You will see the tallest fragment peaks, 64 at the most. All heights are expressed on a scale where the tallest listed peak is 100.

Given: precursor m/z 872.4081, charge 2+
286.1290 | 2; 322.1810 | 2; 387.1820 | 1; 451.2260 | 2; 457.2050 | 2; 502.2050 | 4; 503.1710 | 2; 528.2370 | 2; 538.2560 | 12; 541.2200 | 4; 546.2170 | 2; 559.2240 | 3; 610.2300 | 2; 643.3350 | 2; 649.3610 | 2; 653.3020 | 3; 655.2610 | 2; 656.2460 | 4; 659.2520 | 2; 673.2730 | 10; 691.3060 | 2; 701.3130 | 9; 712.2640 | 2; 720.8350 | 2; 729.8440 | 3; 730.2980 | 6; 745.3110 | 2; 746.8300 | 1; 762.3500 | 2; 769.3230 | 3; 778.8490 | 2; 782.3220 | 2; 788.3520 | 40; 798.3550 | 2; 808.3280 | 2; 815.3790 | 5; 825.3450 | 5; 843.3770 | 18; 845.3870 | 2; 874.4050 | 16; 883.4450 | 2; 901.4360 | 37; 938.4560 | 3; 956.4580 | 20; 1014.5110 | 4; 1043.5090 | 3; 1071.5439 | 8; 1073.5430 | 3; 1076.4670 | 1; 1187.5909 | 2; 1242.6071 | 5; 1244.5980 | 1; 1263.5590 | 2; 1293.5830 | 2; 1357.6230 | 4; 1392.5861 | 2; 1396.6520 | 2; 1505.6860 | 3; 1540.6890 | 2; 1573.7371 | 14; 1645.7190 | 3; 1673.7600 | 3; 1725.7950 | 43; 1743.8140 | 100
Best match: AVDTDGNGIISYSEFR
ID confidence: almost certain
Chemical formula: C75H114N20O28 | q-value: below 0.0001 | Source protein: Mitochondrial thiamine pyrophosphate carrier 1 (PDIGIT_LOCUS1100, A0A9W4U3G0) | Position in protein: 56-71 | Neutral mass: 1742.802 Da
Annotated peaks: 322.1810 (y2), 387.1820 (b4), 451.2260 (y3), 502.2050 (b5), 538.2560 (y4), 541.2200 (b6-H2O), 559.2240 (b6), 655.2610 (b7-H2O), 656.2460 (b7-NH3), 673.2730 (b7), 701.3130 (y5), 720.8350 (y13-H2O^2+), 729.8440 (y13^2+), 730.2980 (b8), 778.8490 (y14-NH3^2+), 788.3520 (y6), 815.3790 (a9), 843.3770 (b9), 883.4450 (y7-H2O), 901.4360 (y7), 938.4560 (b10-H2O), 956.4580 (b10), 1014.5110 (y8), 1043.5090 (b11), 1071.5439 (y9), 1242.6071 (y11), 1293.5830 (b13), 1357.6230 (y12), 1573.7371 (y14), 1743.8140 (prec)

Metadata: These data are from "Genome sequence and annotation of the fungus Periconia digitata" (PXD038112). Sample species: Periconia digitata. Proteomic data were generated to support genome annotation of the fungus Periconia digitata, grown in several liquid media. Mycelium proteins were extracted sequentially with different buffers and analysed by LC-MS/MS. Sample details: strain: Y3 (CNCM I-4278); material: mycelium. Proteins were subjected to digestion with trypsin. Spectra were acquired on timsTOF Pro.